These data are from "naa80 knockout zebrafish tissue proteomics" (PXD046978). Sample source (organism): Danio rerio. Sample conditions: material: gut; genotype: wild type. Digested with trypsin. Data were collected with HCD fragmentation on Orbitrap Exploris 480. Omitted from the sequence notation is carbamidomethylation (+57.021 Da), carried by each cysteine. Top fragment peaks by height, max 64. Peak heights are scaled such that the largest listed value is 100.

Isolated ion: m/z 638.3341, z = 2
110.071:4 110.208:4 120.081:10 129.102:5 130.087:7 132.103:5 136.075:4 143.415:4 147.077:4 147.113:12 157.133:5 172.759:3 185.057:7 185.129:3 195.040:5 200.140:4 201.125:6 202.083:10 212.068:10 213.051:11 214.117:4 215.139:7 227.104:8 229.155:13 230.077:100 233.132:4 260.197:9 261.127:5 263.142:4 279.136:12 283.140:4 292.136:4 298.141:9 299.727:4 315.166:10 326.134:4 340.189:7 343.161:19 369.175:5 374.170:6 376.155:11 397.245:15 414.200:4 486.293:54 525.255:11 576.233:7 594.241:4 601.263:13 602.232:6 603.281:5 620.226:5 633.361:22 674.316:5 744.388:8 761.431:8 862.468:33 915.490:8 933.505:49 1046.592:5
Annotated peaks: 147.113 is y1; 260.197 is y2; 486.293 is y4; 633.361 is y5; 862.468 is y7; 933.505 is y8; 1046.592 is y9; 230.077 is b2; 343.161 is b3; 414.200 is b4; 129.102 is y1-H2O; 130.087 is y1-NH3; 744.388 is y6-NH3; 915.490 is y8-H2O; 212.068 is b2-H2O; 213.051 is b2-NH3; 326.134 is b3-NH3; 202.083 is a2; 315.166 is a3; 157.133 is int(IA-CO); 185.129 is int(IA); 227.104 is int(PE); 340.189 is int(PEI); 374.170 is int(FPE); 120.081 is immonium F
First choice: DNIATQFPEIK (99%)
Molecular formula: C57H90N14O19; Theoretical neutral mass: 1274.6507 Da; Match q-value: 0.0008; Neutral mass: 1274.654 Da